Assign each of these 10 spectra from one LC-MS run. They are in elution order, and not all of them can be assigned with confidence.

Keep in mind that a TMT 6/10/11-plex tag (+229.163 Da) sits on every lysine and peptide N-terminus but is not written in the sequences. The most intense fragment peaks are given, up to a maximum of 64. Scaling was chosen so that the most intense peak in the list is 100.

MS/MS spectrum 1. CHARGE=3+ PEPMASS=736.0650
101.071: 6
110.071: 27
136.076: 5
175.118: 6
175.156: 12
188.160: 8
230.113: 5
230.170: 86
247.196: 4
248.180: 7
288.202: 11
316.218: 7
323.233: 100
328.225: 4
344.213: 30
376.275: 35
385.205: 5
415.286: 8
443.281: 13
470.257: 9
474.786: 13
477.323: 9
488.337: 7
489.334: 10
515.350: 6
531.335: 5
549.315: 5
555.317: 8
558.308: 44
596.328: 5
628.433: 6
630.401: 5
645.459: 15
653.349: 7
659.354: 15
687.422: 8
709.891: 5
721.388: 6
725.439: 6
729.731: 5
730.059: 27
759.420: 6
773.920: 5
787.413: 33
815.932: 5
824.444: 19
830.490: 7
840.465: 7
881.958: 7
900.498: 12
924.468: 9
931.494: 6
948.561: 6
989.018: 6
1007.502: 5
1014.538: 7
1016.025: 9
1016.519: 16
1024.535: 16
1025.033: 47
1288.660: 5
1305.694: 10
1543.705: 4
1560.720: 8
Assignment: NVDTQINNETSDLRK with an M+1 precursor
Match confidence: 99%
Modifications: only the fixed ones; Theoretical neutral mass: 2204.1803 Da; Bond coverage: 10 of 14; Residues whose order the peaks leave open: N8-E9, T10-D12, L13-R14
Ion assignments:
101.071: 6 "imm. Q"
110.071: 27 "n/a"
136.076: 5 "n/a"
175.118: 6 "n/a"
175.156: 12 "n/a"
188.160: 8 "n/a"
230.113: 5 "internal-TQ"
230.170: 86 "intact tag"
247.196: 4 "n/a"
248.180: 7 "n/a"
288.202: 11 "n/a"
316.218: 7 "a1+"
323.233: 100 "y3++"
328.225: 4 "n/a"
344.213: 30 "b1+"
376.275: 35 "y1+"
385.205: 5 "n/a"
415.286: 8 "a2+"
443.281: 13 "b2+"
470.257: 9 "n/a"
474.786: 13 "y6++"
477.323: 9 "n/a"
488.337: 7 "n/a"
489.334: 10 "n/a"
515.350: 6 "y2-NH3+"
531.335: 5 "n/a"
549.315: 5 "n/a"
555.317: 8 "n/a"
558.308: 44 "b3+"
596.328: 5 "y8++"
628.433: 6 "y3-NH3+"
630.401: 5 "n/a"
645.459: 15 "y3+"
653.349: 7 "y9++"
659.354: 15 "b4+"
687.422: 8 "n/a"
709.891: 5 "y10++"
721.388: 6 "n/a"
725.439: 6 "n/a"
729.731: 5 "precursor-H2O+++"
730.059: 27 "precursor-NH3+++"
759.420: 6 "a5+"
773.920: 5 "y11++"
787.413: 33 "b5+"
815.932: 5 "y12-NH3++"
824.444: 19 "y12++"
830.490: 7 "y5-NH3+"
840.465: 7 "n/a"
881.958: 7 "y13++"
900.498: 12 "b6+"
924.468: 9 "n/a"
931.494: 6 "y14++"
948.561: 6 "y6+"
989.018: 6 "n/a"
1007.502: 5 "n/a"
1014.538: 7 "b7+"
1016.025: 9 "n/a"
1016.519: 16 "n/a"
1024.535: 16 "n/a"
1025.033: 47 "n/a"
1288.660: 5 "y9-NH3+"
1305.694: 10 "y9+"
1543.705: 4 "b12-NH3+"
1560.720: 8 "b12+"

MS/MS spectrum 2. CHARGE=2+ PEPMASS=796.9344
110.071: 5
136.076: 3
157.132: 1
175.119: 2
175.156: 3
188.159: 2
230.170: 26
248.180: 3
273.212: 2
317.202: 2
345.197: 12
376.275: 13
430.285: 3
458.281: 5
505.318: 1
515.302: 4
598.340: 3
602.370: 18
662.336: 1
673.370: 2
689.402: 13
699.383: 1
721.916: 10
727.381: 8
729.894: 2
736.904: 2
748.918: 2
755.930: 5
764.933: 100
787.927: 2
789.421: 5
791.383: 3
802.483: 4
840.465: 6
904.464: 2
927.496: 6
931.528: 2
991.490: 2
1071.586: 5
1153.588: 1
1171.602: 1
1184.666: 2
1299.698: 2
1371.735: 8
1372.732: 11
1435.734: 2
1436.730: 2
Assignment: DLGM(+15.99)EISPEK
Match confidence: 99%
Modifications: oxidation on M4; Theoretical neutral mass: 1591.8533 Da; Bond coverage: 9 of 9; Residues whose order the peaks leave open: none
Ion assignments:
110.071: 5 "n/a"
136.076: 3 "n/a"
157.132: 1 "n/a"
175.119: 2 "n/a"
175.156: 3 "n/a"
188.159: 2 "n/a"
230.170: 26 "intact tag"
248.180: 3 "n/a"
273.212: 2 "n/a"
317.202: 2 "a1+"
345.197: 12 "b1+"
376.275: 13 "y1+"
430.285: 3 "a2+"
458.281: 5 "b2+"
505.318: 1 "y2+"
515.302: 4 "b3+"
598.340: 3 "b4-CH4SO+"
602.370: 18 "y3+"
662.336: 1 "b4+"
673.370: 2 "n/a"
689.402: 13 "y4+"
699.383: 1 "n/a"
721.916: 10 "n/a"
727.381: 8 "b5-CH4SO+"
729.894: 2 "n/a"
736.904: 2 "n/a"
748.918: 2 "n/a"
755.930: 5 "n/a"
764.933: 100 "precursor-CH4SO++"
787.927: 2 "precursor-H2O++"
789.421: 5 "n/a"
791.383: 3 "b5+"
802.483: 4 "y5+"
840.465: 6 "b6-CH4SO+"
904.464: 2 "b6+"
927.496: 6 "b7-CH4SO+"
931.528: 2 "y6+"
991.490: 2 "b7+"
1071.586: 5 "y8-CH4SO+"
1153.588: 1 "b9-CH4SO+"
1171.602: 1 "n/a"
1184.666: 2 "y9-CH4SO+"
1299.698: 2 "n/a"
1371.735: 8 "n/a"
1372.732: 11 "n/a"
1435.734: 2 "n/a"
1436.730: 2 "n/a"

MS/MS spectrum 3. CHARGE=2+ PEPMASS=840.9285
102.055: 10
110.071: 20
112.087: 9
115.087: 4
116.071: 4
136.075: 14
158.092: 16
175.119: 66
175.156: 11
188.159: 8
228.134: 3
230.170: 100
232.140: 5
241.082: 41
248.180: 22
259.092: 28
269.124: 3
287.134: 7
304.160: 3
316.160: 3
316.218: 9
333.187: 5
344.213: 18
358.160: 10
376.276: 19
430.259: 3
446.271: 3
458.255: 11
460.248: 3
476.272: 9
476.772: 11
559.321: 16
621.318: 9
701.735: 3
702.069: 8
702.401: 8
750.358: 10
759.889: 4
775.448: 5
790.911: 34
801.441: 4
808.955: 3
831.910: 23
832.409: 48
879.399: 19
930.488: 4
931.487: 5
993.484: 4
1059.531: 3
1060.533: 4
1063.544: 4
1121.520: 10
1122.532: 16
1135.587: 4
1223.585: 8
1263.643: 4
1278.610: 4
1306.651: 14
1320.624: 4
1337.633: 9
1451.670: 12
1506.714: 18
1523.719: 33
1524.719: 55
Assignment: NNYEEIEVGVER with an M+1 precursor
Match confidence: 99%
Modifications: only the fixed ones; Theoretical neutral mass: 1678.8365 Da; Bond coverage: 9 of 11; Residues whose order the peaks leave open: I6-E7, G9-V10
Ion assignments:
102.055: 10 "imm. E"
110.071: 20 "n/a"
112.087: 9 "imm. R-NH3"
115.087: 4 "n/a"
116.071: 4 "n/a"
136.075: 14 "imm. Y"
158.092: 16 "y1-NH3+"
175.119: 66 "y1+"
175.156: 11 "n/a"
188.159: 8 "n/a"
228.134: 3 "n/a"
230.170: 100 "intact tag"
232.140: 5 "n/a"
241.082: 41 "n/a"
248.180: 22 "n/a"
259.092: 28 "n/a"
269.124: 3 "n/a"
287.134: 7 "y2-NH3+"
304.160: 3 "y2+"
316.160: 3 "n/a"
316.218: 9 "a1+"
333.187: 5 "n/a"
344.213: 18 "b1+"
358.160: 10 "n/a"
376.276: 19 "n/a"
430.259: 3 "a2+"
446.271: 3 "n/a"
458.255: 11 "b2+"
460.248: 3 "y4+"
476.272: 9 "n/a"
476.772: 11 "n/a"
559.321: 16 "y5+"
621.318: 9 "b3+"
701.735: 3 "n/a"
702.069: 8 "n/a"
702.401: 8 "n/a"
750.358: 10 "b4+"
759.889: 4 "n/a"
775.448: 5 "n/a"
790.911: 34 "n/a"
801.441: 4 "y7+"
808.955: 3 "n/a"
831.910: 23 "precursor-NH3++"
832.409: 48 "precursor-NH3++ isotope"
879.399: 19 "b5+"
930.488: 4 "y8+"
931.487: 5 "y8+ isotope"
993.484: 4 "n/a"
1059.531: 3 "y9+"
1060.533: 4 "y9+ isotope"
1063.544: 4 "n/a"
1121.520: 10 "b7+"
1122.532: 16 "b7+ isotope"
1135.587: 4 "n/a"
1223.585: 8 "n/a"
1263.643: 4 "n/a"
1278.610: 4 "n/a"
1306.651: 14 "n/a"
1320.624: 4 "n/a"
1337.633: 9 "n/a"
1451.670: 12 "n/a"
1506.714: 18 "n/a"
1523.719: 33 "n/a"
1524.719: 55 "n/a"

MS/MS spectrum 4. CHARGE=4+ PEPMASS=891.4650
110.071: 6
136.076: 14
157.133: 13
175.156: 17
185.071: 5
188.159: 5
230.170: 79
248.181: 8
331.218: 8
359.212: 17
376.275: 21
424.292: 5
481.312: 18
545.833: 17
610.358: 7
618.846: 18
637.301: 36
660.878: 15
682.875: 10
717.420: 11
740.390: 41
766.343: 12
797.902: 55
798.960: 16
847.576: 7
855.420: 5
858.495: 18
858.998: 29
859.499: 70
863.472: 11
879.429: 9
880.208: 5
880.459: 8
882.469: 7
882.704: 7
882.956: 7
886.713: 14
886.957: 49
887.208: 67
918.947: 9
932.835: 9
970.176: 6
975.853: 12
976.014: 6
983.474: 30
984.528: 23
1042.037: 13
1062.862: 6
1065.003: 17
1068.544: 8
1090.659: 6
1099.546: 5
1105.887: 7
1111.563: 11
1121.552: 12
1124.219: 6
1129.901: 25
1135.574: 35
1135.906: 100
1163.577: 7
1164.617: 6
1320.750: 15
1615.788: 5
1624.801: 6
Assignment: EYDELKQDDNQEYITEENNKK with an M+1 precursor
Match confidence: 99%
Modifications: only the fixed ones; Theoretical neutral mass: 3560.8294 Da; Bond coverage: 17 of 20; Residues whose order the peaks leave open: Y2-D3, N10-Q11, N19-K20
Ion assignments:
110.071: 6 "n/a"
136.076: 14 "imm. Y"
157.133: 13 "n/a"
175.156: 17 "n/a"
185.071: 5 "n/a"
188.159: 5 "n/a"
230.170: 79 "intact tag"
248.181: 8 "n/a"
331.218: 8 "a1+"
359.212: 17 "b1+"
376.275: 21 "y1+"
424.292: 5 "y3++"
481.312: 18 "y4++"
545.833: 17 "y5++"
610.358: 7 "y6++"
618.846: 18 "b6++"
637.301: 36 "b3+"
660.878: 15 "y7++"
682.875: 10 "b7++"
717.420: 11 "y8++"
740.390: 41 "b8++"
766.343: 12 "b4+"
797.902: 55 "b9++"
798.960: 16 "y9++"
847.576: 7 "y3+"
855.420: 5 "n/a"
858.495: 18 "n/a"
858.998: 29 "n/a"
859.499: 70 "n/a"
863.472: 11 "y10++"
879.429: 9 "b5+"
880.208: 5 "n/a"
880.459: 8 "n/a"
882.469: 7 "n/a"
882.704: 7 "n/a"
882.956: 7 "n/a"
886.713: 14 "precursor-H2O++++"
886.957: 49 "precursor-NH3++++"
887.208: 67 "precursor-NH3++++ isotope"
918.947: 9 "b11++"
932.835: 9 "y17+++"
970.176: 6 "n/a"
975.853: 12 "y18+++"
976.014: 6 "y12-NH3++"
983.474: 30 "b12++"
984.528: 23 "y12++"
1042.037: 13 "y13++"
1062.862: 6 "b20+++"
1065.003: 17 "b13++"
1068.544: 8 "y20+++"
1090.659: 6 "y5+"
1099.546: 5 "y14++"
1105.887: 7 "n/a"
1111.563: 11 "n/a"
1121.552: 12 "b14++"
1124.219: 6 "n/a"
1129.901: 25 "n/a"
1135.574: 35 "n/a"
1135.906: 100 "n/a"
1163.577: 7 "y15++"
1164.617: 6 "n/a"
1320.750: 15 "y7+"
1615.788: 5 "n/a"
1624.801: 6 "n/a"

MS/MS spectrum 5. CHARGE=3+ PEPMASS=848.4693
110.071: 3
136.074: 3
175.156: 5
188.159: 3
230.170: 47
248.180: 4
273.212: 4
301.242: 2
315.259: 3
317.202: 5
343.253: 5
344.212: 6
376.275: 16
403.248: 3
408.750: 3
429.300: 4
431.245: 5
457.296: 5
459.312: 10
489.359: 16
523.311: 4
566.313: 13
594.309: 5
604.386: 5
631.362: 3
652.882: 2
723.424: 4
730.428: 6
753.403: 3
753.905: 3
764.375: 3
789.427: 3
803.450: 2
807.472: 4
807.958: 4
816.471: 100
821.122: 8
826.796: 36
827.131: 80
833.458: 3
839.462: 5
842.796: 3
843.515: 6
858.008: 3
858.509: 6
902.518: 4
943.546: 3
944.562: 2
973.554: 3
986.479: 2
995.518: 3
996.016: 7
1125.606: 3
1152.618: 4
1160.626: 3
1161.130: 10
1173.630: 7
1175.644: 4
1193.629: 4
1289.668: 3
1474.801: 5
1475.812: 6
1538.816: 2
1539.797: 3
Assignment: SNYM(+15.99)SPSIINKNDDIK with an M+1 precursor
Match confidence: 90%
Modifications: oxidation on M4; Theoretical neutral mass: 2541.3717 Da; Bond coverage: 9 of 15; Residues whose order the peaks leave open: M4-S5, P6-I9, N10-K11, N12-D13
Ion assignments:
110.071: 3 "n/a"
136.074: 3 "imm. Y"
175.156: 5 "n/a"
188.159: 3 "n/a"
230.170: 47 "intact tag"
248.180: 4 "n/a"
273.212: 4 "n/a"
301.242: 2 "n/a"
315.259: 3 "n/a"
317.202: 5 "b1+"
343.253: 5 "n/a"
344.212: 6 "n/a"
376.275: 16 "y1+"
403.248: 3 "a2+"
408.750: 3 "n/a"
429.300: 4 "n/a"
431.245: 5 "b2+"
457.296: 5 "n/a"
459.312: 10 "n/a"
489.359: 16 "y2+"
523.311: 4 "n/a"
566.313: 13 "a3+"
594.309: 5 "b3+"
604.386: 5 "y3+"
631.362: 3 "n/a"
652.882: 2 "y7++"
723.424: 4 "n/a"
730.428: 6 "n/a"
753.403: 3 "n/a"
753.905: 3 "n/a"
764.375: 3 "b5-CH4SO+"
789.427: 3 "n/a"
803.450: 2 "n/a"
807.472: 4 "n/a"
807.958: 4 "n/a"
816.471: 100 "n/a"
821.122: 8 "n/a"
826.796: 36 "precursor-CH4SO+++"
827.131: 80 "precursor-CH4SO+++ isotope"
833.458: 3 "y5+"
839.462: 5 "n/a"
842.796: 3 "n/a"
843.515: 6 "n/a"
858.008: 3 "y11++"
858.509: 6 "y11++ isotope"
902.518: 4 "n/a"
943.546: 3 "n/a"
944.562: 2 "n/a"
973.554: 3 "n/a"
986.479: 2 "n/a"
995.518: 3 "n/a"
996.016: 7 "n/a"
1125.606: 3 "n/a"
1152.618: 4 "n/a"
1160.626: 3 "n/a"
1161.130: 10 "n/a"
1173.630: 7 "n/a"
1175.644: 4 "n/a"
1193.629: 4 "n/a"
1289.668: 3 "n/a"
1474.801: 5 "n/a"
1475.812: 6 "n/a"
1538.816: 2 "n/a"
1539.797: 3 "n/a"

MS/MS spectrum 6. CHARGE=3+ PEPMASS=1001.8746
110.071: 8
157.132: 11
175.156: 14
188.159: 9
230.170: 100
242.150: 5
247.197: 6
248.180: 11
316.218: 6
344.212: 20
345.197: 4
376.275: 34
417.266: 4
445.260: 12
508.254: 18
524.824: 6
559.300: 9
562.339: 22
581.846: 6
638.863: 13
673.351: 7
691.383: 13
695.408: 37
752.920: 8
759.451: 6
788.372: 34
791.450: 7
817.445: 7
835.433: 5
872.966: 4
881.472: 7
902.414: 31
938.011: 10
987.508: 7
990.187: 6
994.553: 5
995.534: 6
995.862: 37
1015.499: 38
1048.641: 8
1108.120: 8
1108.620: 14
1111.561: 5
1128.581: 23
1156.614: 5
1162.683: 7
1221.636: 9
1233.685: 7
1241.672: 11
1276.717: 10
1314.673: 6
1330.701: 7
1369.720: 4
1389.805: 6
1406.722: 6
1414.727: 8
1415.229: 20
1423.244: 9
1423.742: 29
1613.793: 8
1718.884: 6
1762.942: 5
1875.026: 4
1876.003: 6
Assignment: NTNNDNLILQEDINNKEGEK with an M+1 precursor
Match confidence: 99%
Modifications: only the fixed ones; Theoretical neutral mass: 3001.5925 Da; Bond coverage: 18 of 19; Residues whose order the peaks leave open: G18-E19
Ion assignments:
110.071: 8 "n/a"
157.132: 11 "n/a"
175.156: 14 "n/a"
188.159: 9 "n/a"
230.170: 100 "intact tag"
242.150: 5 "internal-LQ"
247.197: 6 "n/a"
248.180: 11 "n/a"
316.218: 6 "a1+"
344.212: 20 "b1+"
345.197: 4 "n/a"
376.275: 34 "y1+"
417.266: 4 "a2+"
445.260: 12 "b2+"
508.254: 18 "n/a"
524.824: 6 "y5++"
559.300: 9 "b3+"
562.339: 22 "y3+"
581.846: 6 "y6++"
638.863: 13 "y7++"
673.351: 7 "b4+"
691.383: 13 "y4+"
695.408: 37 "y8++"
752.920: 8 "y9++"
759.451: 6 "n/a"
788.372: 34 "b5+"
791.450: 7 "n/a"
817.445: 7 "y10++"
835.433: 5 "n/a"
872.966: 4 "y11-NH3++"
881.472: 7 "y11++"
902.414: 31 "b6+"
938.011: 10 "y12++"
987.508: 7 "a7+"
990.187: 6 "n/a"
994.553: 5 "y13++"
995.534: 6 "precursor-H2O+++"
995.862: 37 "precursor-NH3+++"
1015.499: 38 "b7+"
1048.641: 8 "y5+"
1108.120: 8 "y15++"
1108.620: 14 "y15++ isotope"
1111.561: 5 "b8-NH3+"
1128.581: 23 "b8+"
1156.614: 5 "b16++"
1162.683: 7 "y6+"
1221.636: 9 "n/a"
1233.685: 7 "n/a"
1241.672: 11 "b9+"
1276.717: 10 "y7+"
1314.673: 6 "n/a"
1330.701: 7 "n/a"
1369.720: 4 "b10+"
1389.805: 6 "y8+"
1406.722: 6 "n/a"
1414.727: 8 "n/a"
1415.229: 20 "n/a"
1423.244: 9 "n/a"
1423.742: 29 "n/a"
1613.793: 8 "b12+"
1718.884: 6 "n/a"
1762.942: 5 "n/a"
1875.026: 4 "y12+"
1876.003: 6 "n/a"

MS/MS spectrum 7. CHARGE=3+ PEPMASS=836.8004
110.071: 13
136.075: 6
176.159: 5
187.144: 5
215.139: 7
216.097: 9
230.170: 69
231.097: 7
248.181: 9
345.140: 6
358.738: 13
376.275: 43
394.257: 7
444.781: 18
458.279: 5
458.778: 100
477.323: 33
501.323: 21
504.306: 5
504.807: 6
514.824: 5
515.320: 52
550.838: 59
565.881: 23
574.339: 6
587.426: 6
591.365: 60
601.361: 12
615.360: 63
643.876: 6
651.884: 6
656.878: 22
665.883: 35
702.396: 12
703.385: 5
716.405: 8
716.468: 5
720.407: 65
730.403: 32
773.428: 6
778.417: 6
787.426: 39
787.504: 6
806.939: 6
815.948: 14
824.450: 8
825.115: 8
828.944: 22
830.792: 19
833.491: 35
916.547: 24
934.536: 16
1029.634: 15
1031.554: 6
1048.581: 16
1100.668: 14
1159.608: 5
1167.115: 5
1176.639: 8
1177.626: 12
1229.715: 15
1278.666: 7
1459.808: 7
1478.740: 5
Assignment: KEAEIAETENTLENTK with an M+1 precursor
Match confidence: 99%
Modifications: only the fixed ones; Theoretical neutral mass: 2506.3735 Da; Bond coverage: 15 of 15; Residues whose order the peaks leave open: none
Ion assignments:
110.071: 13 "n/a"
136.075: 6 "n/a"
176.159: 5 "n/a"
187.144: 5 "internal-TL-CO"
215.139: 7 "internal-TL"
216.097: 9 "internal-NT"
230.170: 69 "intact tag"
231.097: 7 "internal-ET"
248.181: 9 "n/a"
345.140: 6 "internal-TEN"
358.738: 13 "b2++"
376.275: 43 "y1+"
394.257: 7 "b3++"
444.781: 18 "n/a"
458.279: 5 "n/a"
458.778: 100 "b4++"
477.323: 33 "y2+"
501.323: 21 "n/a"
504.306: 5 "n/a"
504.807: 6 "n/a"
514.824: 5 "n/a"
515.320: 52 "b5++"
550.838: 59 "b6++"
565.881: 23 "n/a"
574.339: 6 "y3-NH3+"
587.426: 6 "b1+"
591.365: 60 "y3+"
601.361: 12 "n/a"
615.360: 63 "b7++"
643.876: 6 "n/a"
651.884: 6 "n/a"
656.878: 22 "b8-H2O++"
665.883: 35 "b8++"
702.396: 12 "y4-H2O+"
703.385: 5 "y4-NH3+"
716.405: 8 "n/a"
716.468: 5 "b2+"
720.407: 65 "y4+"
730.403: 32 "b9++"
773.428: 6 "n/a"
778.417: 6 "b10-H2O++"
787.426: 39 "b10++"
787.504: 6 "b3+"
806.939: 6 "n/a"
815.948: 14 "n/a"
824.450: 8 "n/a"
825.115: 8 "n/a"
828.944: 22 "b11-H2O++"
830.792: 19 "precursor-NH3+++"
833.491: 35 "y5+"
916.547: 24 "b4+"
934.536: 16 "y6+"
1029.634: 15 "b5+"
1031.554: 6 "y7-NH3+"
1048.581: 16 "y7+"
1100.668: 14 "b6+"
1159.608: 5 "y8-H2O+"
1167.115: 5 "n/a"
1176.639: 8 "n/a"
1177.626: 12 "y8+"
1229.715: 15 "b7+"
1278.666: 7 "y9+"
1459.808: 7 "b9+"
1478.740: 5 "y11+"

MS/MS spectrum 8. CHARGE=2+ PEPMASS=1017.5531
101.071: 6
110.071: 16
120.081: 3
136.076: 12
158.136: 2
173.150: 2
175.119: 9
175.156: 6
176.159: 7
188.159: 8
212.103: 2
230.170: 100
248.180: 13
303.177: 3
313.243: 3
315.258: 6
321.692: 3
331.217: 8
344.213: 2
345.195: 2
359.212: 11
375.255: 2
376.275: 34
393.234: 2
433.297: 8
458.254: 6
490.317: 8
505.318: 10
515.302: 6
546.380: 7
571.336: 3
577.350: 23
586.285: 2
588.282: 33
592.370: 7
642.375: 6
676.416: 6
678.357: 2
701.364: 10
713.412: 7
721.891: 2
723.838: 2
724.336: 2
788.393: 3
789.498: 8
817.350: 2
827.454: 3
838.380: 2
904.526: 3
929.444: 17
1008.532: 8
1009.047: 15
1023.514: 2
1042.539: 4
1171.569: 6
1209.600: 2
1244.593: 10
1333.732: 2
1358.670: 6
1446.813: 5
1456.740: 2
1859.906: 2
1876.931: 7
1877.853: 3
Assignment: ENDISNNIDIVSNK with an M+1 precursor
Match confidence: 99%
Modifications: only the fixed ones; Theoretical neutral mass: 2032.0842 Da; Bond coverage: 10 of 13; Residues whose order the peaks leave open: N2-D3, N6-I8
Ion assignments:
101.071: 6 "n/a"
110.071: 16 "n/a"
120.081: 3 "n/a"
136.076: 12 "n/a"
158.136: 2 "n/a"
173.150: 2 "n/a"
175.119: 9 "n/a"
175.156: 6 "n/a"
176.159: 7 "n/a"
188.159: 8 "n/a"
212.103: 2 "n/a"
230.170: 100 "intact tag"
248.180: 13 "n/a"
303.177: 3 "n/a"
313.243: 3 "n/a"
315.258: 6 "n/a"
321.692: 3 "n/a"
331.217: 8 "a1+"
344.213: 2 "n/a"
345.195: 2 "n/a"
359.212: 11 "b1+"
375.255: 2 "n/a"
376.275: 34 "y1+"
393.234: 2 "n/a"
433.297: 8 "n/a"
458.254: 6 "n/a"
490.317: 8 "y2+"
505.318: 10 "n/a"
515.302: 6 "n/a"
546.380: 7 "n/a"
571.336: 3 "n/a"
577.350: 23 "y3+"
586.285: 2 "n/a"
588.282: 33 "b3+"
592.370: 7 "n/a"
642.375: 6 "n/a"
676.416: 6 "y4+"
678.357: 2 "n/a"
701.364: 10 "b4+"
713.412: 7 "n/a"
721.891: 2 "n/a"
723.838: 2 "n/a"
724.336: 2 "n/a"
788.393: 3 "b5+"
789.498: 8 "y5+"
817.350: 2 "n/a"
827.454: 3 "n/a"
838.380: 2 "n/a"
904.526: 3 "y6+"
929.444: 17 "n/a"
1008.532: 8 "precursor-NH3++"
1009.047: 15 "n/a"
1023.514: 2 "n/a"
1042.539: 4 "n/a"
1171.569: 6 "n/a"
1209.600: 2 "n/a"
1244.593: 10 "b9+"
1333.732: 2 "n/a"
1358.670: 6 "n/a"
1446.813: 5 "n/a"
1456.740: 2 "b11+"
1859.906: 2 "n/a"
1876.931: 7 "n/a"
1877.853: 3 "n/a"

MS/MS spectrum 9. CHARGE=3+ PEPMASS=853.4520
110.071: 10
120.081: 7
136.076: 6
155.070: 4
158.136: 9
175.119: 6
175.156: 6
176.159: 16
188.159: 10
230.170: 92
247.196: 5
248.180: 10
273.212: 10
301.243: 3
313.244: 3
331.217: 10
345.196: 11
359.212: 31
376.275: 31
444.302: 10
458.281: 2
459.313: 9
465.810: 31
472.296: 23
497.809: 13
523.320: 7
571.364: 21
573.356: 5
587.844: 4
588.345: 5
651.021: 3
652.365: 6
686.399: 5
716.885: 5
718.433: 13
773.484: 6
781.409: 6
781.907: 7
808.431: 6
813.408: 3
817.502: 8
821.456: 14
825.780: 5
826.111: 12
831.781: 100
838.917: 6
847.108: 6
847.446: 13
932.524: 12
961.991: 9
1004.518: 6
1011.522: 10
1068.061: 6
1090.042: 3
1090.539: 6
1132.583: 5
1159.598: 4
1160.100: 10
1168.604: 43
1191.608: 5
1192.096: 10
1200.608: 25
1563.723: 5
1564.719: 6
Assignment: EIVFVDEEEEN(+0.98)KNM(+15.99)K with an M+1 precursor
Match confidence: 90%
Modifications: deamidation on N11 and oxidation on M14; Theoretical neutral mass: 2556.3238 Da; Bond coverage: 8 of 14; Residues whose order the peaks leave open: E7-N11, K12-M14
Ion assignments:
110.071: 10 "n/a"
120.081: 7 "imm. F"
136.076: 6 "n/a"
155.070: 4 "n/a"
158.136: 9 "n/a"
175.119: 6 "n/a"
175.156: 6 "n/a"
176.159: 16 "n/a"
188.159: 10 "n/a"
230.170: 92 "intact tag"
247.196: 5 "n/a"
248.180: 10 "n/a"
273.212: 10 "n/a"
301.243: 3 "n/a"
313.244: 3 "n/a"
331.217: 10 "a1+"
345.196: 11 "n/a"
359.212: 31 "b1+"
376.275: 31 "y1+"
444.302: 10 "a2+"
458.281: 2 "n/a"
459.313: 9 "y2-CH4SO+"
465.810: 31 "y4-CH4SO++"
472.296: 23 "b2+"
497.809: 13 "y4++"
523.320: 7 "n/a"
571.364: 21 "b3+"
573.356: 5 "y3-CH4SO+"
587.844: 4 "n/a"
588.345: 5 "n/a"
651.021: 3 "n/a"
652.365: 6 "n/a"
686.399: 5 "n/a"
716.885: 5 "n/a"
718.433: 13 "b4+"
773.484: 6 "n/a"
781.409: 6 "y9-CH4SO++"
781.907: 7 "y9-CH4SO++ isotope"
808.431: 6 "n/a"
813.408: 3 "y9++"
817.502: 8 "b5+"
821.456: 14 "n/a"
825.780: 5 "n/a"
826.111: 12 "n/a"
831.781: 100 "precursor-CH4SO+++"
838.917: 6 "n/a"
847.108: 6 "precursor-H2O+++"
847.446: 13 "precursor-NH3+++"
932.524: 12 "b6+"
961.991: 9 "n/a"
1004.518: 6 "n/a"
1011.522: 10 "n/a"
1068.061: 6 "n/a"
1090.042: 3 "n/a"
1090.539: 6 "n/a"
1132.583: 5 "n/a"
1159.598: 4 "n/a"
1160.100: 10 "n/a"
1168.604: 43 "n/a"
1191.608: 5 "n/a"
1192.096: 10 "n/a"
1200.608: 25 "n/a"
1563.723: 5 "b11+"
1564.719: 6 "b11+ isotope"

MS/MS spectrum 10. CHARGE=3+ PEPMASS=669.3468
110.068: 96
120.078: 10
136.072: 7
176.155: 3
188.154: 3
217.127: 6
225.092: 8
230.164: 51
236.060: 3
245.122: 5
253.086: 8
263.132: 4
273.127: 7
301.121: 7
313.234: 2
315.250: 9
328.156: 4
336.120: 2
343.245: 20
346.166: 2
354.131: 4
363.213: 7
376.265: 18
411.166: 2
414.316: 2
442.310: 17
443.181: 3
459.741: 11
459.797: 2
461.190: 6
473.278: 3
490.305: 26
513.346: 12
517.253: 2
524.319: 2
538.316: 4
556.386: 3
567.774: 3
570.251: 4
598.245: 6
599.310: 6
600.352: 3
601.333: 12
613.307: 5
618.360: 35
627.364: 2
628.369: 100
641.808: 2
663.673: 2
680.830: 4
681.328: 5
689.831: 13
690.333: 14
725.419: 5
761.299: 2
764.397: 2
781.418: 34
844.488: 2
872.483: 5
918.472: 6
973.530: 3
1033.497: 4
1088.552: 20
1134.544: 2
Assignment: no reliable match

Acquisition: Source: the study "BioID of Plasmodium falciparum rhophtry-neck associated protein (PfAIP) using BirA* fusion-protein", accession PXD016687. Organism of origin: Plasmodium falciparum. Recorded for this sample: material: schizont-infected erythrocytes; genotype: PfAIP-2xFKBP-GFP with mCherry-FRB-BirA* ligase; extract: streptavidin enrichment of biotinylated proteins; method: TMT labelling, nanoLC-MS/MS Q Exactive Plus, positive DDA; mixed samples: rapalog-treated and untreated. Peptides were produced with trypsin as the protease.